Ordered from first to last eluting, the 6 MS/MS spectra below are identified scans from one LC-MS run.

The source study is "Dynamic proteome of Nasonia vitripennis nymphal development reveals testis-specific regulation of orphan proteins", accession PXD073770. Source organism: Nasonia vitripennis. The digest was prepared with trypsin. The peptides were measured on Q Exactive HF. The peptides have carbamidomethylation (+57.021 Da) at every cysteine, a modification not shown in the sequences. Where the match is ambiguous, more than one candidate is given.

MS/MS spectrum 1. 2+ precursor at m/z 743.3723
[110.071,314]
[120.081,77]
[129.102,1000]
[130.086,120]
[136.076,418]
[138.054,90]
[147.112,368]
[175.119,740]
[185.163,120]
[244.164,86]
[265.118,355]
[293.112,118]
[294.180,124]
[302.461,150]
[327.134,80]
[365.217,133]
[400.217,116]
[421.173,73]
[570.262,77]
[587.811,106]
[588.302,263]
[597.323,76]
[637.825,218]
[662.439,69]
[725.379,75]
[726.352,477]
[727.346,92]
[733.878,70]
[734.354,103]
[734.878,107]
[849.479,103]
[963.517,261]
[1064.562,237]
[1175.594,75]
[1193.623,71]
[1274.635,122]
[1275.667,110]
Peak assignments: Imm-F (120.081); y_1-H2O+ (129.102); y_1-NH3+ (130.086); Imm-Y (136.076); y_1+ (147.112); a_2+ (265.118); b_2+ (293.112); y_2+ (294.180); y_3+ (365.217); b_3+ (421.173); y_11-H2O++ (587.811); y_11-NH3++ (588.302); precursor-NH3++ (734.354); y_8+ (849.479); y_9+ (963.517); y_10+ (1064.562); y_11-NH3+ (1175.594)
Best hit: YEQTNGEGLKAFK selected as M+1, probability 99%
Protein's organism: Nasonia vitripennis

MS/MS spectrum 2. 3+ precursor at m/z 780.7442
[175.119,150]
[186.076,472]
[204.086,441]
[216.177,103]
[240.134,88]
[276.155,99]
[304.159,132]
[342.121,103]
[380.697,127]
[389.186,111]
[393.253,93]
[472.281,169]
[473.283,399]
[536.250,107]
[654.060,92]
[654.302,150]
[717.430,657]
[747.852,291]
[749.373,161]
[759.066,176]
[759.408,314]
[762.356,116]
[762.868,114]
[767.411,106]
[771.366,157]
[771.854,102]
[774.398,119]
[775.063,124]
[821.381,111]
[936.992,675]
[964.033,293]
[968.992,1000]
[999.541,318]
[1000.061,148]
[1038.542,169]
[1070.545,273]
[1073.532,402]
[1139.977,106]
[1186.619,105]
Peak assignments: y_2+ (276.155); b_3+ (342.121); b_7+ (654.302); b_8-H2O+ (749.373); b_17++ (762.868); precursor-H2O+++ (774.398); y_20++ (964.033); y_21++ (999.541); y_11+ (1186.619)
Best hit: M(ox)GHAGAIISGGKGGAQDKINALEK selected as M+1, probability 90%
Protein's organism: Nasonia vitripennis

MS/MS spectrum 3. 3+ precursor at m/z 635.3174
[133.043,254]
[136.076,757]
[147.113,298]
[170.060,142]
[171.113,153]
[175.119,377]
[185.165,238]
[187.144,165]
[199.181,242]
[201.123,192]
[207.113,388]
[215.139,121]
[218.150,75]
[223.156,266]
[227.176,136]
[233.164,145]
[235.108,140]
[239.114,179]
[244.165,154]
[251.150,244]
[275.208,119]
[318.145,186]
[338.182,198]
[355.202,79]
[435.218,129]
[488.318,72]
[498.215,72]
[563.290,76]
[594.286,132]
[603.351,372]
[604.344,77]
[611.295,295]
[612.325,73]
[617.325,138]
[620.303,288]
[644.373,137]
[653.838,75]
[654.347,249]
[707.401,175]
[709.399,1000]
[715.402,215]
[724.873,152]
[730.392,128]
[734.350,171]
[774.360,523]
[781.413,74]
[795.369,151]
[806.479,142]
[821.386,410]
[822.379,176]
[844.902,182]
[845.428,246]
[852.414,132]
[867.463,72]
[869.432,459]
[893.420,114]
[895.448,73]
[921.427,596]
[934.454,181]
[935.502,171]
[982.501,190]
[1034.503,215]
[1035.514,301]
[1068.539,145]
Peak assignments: Imm-C(cam) (133.043); Imm-Y (136.076); y_1+ (147.113); b_2+ (239.114); b_3+ (338.182); y_7++ (355.202); y_8++ (435.218); b_4+ (498.215); int. PTGHGL (563.290); b_5+ (611.295); y_7+ (709.399); b_6+ (774.360); b_14++ (822.379); y_8-NH3+ (852.414); y_8+ (869.432); b_7+ (921.427); y_9+ (982.501); b_8+ (1034.503); b_8+ 13C (1035.514)
Best hit: THVCLYFICPTGHGLK selected as M+1, probability 99%
Protein's organism: Nasonia vitripennis

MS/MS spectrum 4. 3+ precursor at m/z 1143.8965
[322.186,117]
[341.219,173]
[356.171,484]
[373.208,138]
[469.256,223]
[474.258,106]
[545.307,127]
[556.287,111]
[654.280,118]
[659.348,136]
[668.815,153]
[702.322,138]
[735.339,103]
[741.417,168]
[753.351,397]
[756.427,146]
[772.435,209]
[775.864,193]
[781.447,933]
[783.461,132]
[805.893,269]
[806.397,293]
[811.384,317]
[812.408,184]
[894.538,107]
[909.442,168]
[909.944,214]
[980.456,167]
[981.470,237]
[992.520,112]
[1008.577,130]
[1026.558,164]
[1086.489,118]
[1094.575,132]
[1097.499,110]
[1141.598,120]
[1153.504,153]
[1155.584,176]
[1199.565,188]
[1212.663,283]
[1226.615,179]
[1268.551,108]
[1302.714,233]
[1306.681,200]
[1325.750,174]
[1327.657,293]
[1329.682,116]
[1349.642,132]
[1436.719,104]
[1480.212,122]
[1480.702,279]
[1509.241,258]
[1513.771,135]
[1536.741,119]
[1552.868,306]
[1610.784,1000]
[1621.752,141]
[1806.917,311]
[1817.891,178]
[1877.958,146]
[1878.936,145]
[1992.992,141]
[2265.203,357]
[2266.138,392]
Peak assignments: y_2+ (322.186); b_3+ (356.171); b_4+ (469.256); b_5+ (556.287); b_12++ (668.815); b_14++ (775.864); y_13++ (805.893); y_13++ 13C (806.397); b_15++ (811.384); b_17++ (909.442); b_17++ 13C (909.944); y_8+ (1026.558); b_10+ (1086.489); y_9+ (1141.598); b_11+ (1199.565); y_11+ (1327.657); y_26++ (1480.212); b_27-NH3++ (1480.702); y_27++ (1536.741); y_13+ (1610.784); b_15+ (1621.752); y_15+ (1806.917); b_17+ (1817.891); y_16+ (1877.958); y_17+ (1992.992)
Best hit: FAHLSASQDEIHVDAPVPWGEDTLFTLEFR selected as M+2, probability 90%
Protein's organism: Nasonia vitripennis

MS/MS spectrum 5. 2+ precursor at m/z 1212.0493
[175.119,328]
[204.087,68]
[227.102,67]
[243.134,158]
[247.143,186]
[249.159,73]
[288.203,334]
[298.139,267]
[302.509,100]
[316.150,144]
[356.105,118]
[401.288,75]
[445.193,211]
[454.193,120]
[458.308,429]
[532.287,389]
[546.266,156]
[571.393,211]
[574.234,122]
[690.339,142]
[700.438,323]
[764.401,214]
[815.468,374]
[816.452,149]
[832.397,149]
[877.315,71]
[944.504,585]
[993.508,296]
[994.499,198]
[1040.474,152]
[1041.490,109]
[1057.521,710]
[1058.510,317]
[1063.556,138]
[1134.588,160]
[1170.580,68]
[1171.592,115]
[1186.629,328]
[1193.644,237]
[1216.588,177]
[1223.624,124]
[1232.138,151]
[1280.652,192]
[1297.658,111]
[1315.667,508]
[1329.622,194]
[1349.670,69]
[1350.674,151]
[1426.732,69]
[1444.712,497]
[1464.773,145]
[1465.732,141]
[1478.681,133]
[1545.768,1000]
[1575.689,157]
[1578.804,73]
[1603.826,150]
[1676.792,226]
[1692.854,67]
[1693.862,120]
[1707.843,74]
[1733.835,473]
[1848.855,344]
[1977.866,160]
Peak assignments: y_1+ (175.119); int. LE (243.134); y_2+ (288.203); b_3-H2O+ (298.139); b_3+ (316.150); y_3+ (401.288); b_4+ (445.193); y_4+ (458.308); y_5+ (571.393); b_5+ (574.234); y_6+ (700.438); y_7+ (815.468); b_8+ (877.315); y_8+ (944.504); y_10+ (1186.629); y_11-H2O+ (1297.658); y_11+ (1315.667); y_12+ (1444.712); y_13+ (1545.768); y_14+ (1676.792); y_15+ (1733.835); y_16+ (1848.855); y_17+ (1977.866)
Best hit: DSLEEDGMTEEEIEDELGIIR selected as M+1, probability 99%

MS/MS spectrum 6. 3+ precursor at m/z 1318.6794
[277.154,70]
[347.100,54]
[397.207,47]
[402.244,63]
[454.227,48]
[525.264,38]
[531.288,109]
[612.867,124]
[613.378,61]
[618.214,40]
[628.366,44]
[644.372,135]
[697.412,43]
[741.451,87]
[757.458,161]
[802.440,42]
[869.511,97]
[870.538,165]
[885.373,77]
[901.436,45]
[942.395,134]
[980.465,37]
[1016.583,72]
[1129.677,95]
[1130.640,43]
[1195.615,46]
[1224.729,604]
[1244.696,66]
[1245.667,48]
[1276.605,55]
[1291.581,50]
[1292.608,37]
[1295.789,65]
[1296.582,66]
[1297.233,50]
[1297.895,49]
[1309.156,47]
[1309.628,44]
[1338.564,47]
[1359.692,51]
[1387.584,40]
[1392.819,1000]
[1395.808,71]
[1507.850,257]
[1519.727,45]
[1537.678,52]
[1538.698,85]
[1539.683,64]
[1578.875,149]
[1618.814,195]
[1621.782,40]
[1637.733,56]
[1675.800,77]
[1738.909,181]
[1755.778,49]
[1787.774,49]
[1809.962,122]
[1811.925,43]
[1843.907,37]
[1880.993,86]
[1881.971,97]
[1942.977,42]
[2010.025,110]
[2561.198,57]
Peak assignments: int. CAD (347.100); int. PAVE (397.207); y_3+ (402.244); y_4+ (531.288); y_11++ (612.867); b_6+ (628.366); y_5+ (644.372); b_7+ (741.451); y_6+ (757.458); b_8+ (869.511); y_7+ (870.538); b_9+ (1016.583); b_10+ (1129.677); y_11+ (1224.729); b_11+ (1244.696); y_12+ (1295.789); b_12+ (1359.692); y_13+ (1392.819); y_14+ (1507.850); b_13+ (1519.727); y_15+ (1578.875); b_14+ (1618.814); y_16+ (1738.909); y_17+ (1809.962); b_17+ (1843.907); y_18+ (1880.993); b_18+ (1942.977); y_19+ (2010.025)
Best hit: TLLGKDIQFLDDCVGPAVEAACADPAPGSIILLENLR selected as M+2, probability 99%
Protein's organism: Nasonia vitripennis